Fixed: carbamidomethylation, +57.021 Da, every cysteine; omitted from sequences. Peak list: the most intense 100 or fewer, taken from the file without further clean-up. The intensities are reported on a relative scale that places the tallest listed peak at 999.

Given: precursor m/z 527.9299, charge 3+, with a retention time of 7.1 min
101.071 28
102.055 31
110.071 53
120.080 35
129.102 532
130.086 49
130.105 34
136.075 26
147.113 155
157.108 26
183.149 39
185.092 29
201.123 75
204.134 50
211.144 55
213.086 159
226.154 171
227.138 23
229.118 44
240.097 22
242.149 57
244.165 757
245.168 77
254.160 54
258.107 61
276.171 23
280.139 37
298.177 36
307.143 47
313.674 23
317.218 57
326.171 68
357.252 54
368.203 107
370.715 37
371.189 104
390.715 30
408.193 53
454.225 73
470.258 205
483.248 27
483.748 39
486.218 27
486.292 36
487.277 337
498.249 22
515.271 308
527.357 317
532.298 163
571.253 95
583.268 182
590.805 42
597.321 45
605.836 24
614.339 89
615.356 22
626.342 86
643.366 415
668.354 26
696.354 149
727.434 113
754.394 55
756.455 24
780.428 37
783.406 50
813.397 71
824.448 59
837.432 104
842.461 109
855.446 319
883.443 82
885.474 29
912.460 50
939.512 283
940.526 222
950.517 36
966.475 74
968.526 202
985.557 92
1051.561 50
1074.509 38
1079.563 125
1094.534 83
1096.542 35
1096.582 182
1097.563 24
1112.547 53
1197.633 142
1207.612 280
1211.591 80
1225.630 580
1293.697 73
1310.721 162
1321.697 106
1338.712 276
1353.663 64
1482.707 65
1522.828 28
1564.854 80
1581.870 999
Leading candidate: VEAAHYQLVYTCK [0.90]
Elemental formula: C71H108N18O21S
Monoisotopic mass: 1580.7657 Da
Peak annotations: 101.071: Q immonium, 102.055: E immonium, 110.071: H immonium, 129.102: y1-18, 130.086: y1-17, 130.105: y1-18 isotope, 136.075: Y immonium, 147.113: y1, 201.123: a2, 229.118: b2, 307.143: y2, 371.189: b4, 408.193: y3, 571.253: y4, 783.406: y6, 912.460: b8, 1211.591: y9, 1353.663: y11, 1482.707: y12

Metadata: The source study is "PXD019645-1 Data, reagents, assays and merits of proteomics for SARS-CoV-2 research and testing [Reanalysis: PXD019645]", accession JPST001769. Cell line proteomes, likely fractionated for deep coverage and in part stable isotope labelled; LC-MS/MS on Orbitrap Fusion Lumos; reprocessed with MaxQuant. Digestion: trypsin. What were the spectra measured on? Orbitrap Fusion Lumos.